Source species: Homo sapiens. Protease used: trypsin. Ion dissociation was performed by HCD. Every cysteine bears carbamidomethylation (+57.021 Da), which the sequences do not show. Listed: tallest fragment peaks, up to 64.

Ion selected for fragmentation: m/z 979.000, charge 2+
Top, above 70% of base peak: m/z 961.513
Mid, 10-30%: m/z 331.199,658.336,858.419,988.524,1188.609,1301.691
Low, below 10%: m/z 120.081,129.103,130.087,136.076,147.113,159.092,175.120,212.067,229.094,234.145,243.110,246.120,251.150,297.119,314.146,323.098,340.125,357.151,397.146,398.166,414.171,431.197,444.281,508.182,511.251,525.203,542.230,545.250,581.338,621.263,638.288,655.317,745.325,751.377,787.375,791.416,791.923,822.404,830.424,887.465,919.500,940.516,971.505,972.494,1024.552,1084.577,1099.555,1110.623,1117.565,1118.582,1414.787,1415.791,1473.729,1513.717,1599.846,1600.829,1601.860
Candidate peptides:
* NNQGQLIAEPFYHLPSK isolated at M+1 | 0.90
Elemental formula: C89H134N24O26; Intensity explained: 52%; Bond coverage: 13 of 16; Protein's organism: Homo sapiens; Stretches of unproven order: P10-Y12
Ions assigned:
ion	m/z
immonium F	120.081
y1-H2O	129.103
y1-NH3	130.087
immonium Y	136.076
y1	147.113
b2-NH3	212.067
b2	229.094
y2	234.145
internal NQ	243.110
internal HL	251.150
internal QGQ	314.146
y3	331.199
b3-NH3	340.125
b3	357.151
b4-NH3	397.146
b4	414.171
y4	444.281
b5-NH3	525.203
b5	542.230
internal PFYH	545.250
y5	581.338
b6-NH3	638.288
b6	655.317
internal PFYHL	658.336
b7-NH3	751.377
y14-H2O++	791.416
y14-NH3++	791.923
b8-NH3	822.404
y8-NH3	971.505
y8	988.524
y9-H2O	1099.555
y9	1117.565
y10	1188.609
y11	1301.691
y12	1414.787
y12 13C	1415.791
y14	1599.846